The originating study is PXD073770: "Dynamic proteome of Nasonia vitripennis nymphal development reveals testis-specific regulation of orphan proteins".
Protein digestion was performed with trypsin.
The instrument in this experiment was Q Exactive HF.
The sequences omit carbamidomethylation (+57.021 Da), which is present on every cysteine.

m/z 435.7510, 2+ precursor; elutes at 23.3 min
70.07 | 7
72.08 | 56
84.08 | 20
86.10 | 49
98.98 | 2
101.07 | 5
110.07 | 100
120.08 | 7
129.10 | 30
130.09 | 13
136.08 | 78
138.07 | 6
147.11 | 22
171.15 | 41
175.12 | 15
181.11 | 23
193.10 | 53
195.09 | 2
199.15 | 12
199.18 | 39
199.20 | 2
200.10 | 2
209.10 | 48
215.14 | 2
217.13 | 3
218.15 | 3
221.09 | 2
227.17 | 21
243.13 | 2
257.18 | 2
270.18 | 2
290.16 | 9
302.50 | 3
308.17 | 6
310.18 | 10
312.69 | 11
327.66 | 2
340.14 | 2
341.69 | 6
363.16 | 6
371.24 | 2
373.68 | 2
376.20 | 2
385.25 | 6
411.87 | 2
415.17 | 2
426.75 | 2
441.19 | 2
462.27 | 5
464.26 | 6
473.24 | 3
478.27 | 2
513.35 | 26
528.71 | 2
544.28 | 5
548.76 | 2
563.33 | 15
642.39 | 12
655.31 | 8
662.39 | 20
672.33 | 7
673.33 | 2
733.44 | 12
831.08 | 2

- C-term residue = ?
  R (arginine).

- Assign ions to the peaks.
  y1 +R: 175.12
y4 +AFA: 464.26
y5 +V: 563.33
y6 +V: 662.39
y7 +A: 733.44
b2 +HA: 209.10
b3 +V: 308.17
b5 +VA: 478.27
y3-NH3: 376.20
b3-H2O: 290.16
a2: 181.11
precursor-H2O++: 426.75
internal AVV: 270.18
Imm-V: 72.08
Imm-H: 110.07
Imm-F: 120.08

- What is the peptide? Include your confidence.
  HAVVAFAR, confident

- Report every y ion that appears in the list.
  y1, y4, y5, y6 and y7.

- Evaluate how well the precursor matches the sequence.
  theoretical_mz=435.7509; error=+0.3 ppm.

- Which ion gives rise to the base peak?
  m/z 110.07 is labelled Imm-H, which refers to the immonium ion of histidine.